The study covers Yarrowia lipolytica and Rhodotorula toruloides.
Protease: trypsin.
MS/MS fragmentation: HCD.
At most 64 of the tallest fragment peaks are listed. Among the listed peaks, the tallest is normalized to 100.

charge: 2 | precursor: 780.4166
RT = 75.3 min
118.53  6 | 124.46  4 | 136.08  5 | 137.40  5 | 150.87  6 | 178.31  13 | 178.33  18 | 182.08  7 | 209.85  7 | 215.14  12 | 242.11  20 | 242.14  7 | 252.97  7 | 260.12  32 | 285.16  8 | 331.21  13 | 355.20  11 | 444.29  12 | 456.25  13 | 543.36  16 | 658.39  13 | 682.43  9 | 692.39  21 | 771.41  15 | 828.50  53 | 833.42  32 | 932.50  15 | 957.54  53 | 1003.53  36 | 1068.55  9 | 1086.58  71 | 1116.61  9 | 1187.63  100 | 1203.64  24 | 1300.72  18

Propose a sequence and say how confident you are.
1) TGTLTEEGLDVLGVR, firm, 99%

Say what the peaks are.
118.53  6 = unknown | 124.46  4 = unknown | 136.08  5 = unknown | 137.40  5 = unknown | 150.87  6 = unknown | 178.31  13 = unknown | 178.33  18 = unknown | 182.08  7 = unknown | 209.85  7 = unknown | 215.14  12 = internal TL | 242.11  20 = b3-H2O | 242.14  7 = unknown | 252.97  7 = unknown | 260.12  32 = b3 | 285.16  8 = unknown | 331.21  13 = y3 | 355.20  11 = b4-H2O | 444.29  12 = y4 | 456.25  13 = b5-H2O | 543.36  16 = y5 | 658.39  13 = y6 | 682.43  9 = unknown | 692.39  21 = y13-H2O²⁺ | 771.41  15 = prec-H2O²⁺ | 828.50  53 = y8 | 833.42  32 = unknown | 932.50  15 = unknown | 957.54  53 = y9 | 1003.53  36 = unknown | 1068.55  9 = unknown | 1086.58  71 = y10 | 1116.61  9 = unknown | 1187.63  100 = y11 | 1203.64  24 = unknown | 1300.72  18 = y12

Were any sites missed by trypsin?
No missed sites.

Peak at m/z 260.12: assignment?
Assignment for m/z 260.12: b3, i.e. the first 3 residues (TGT), charge 1+.

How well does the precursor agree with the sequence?
The computed m/z is 780.4174; the error is therefore -1.0 ppm.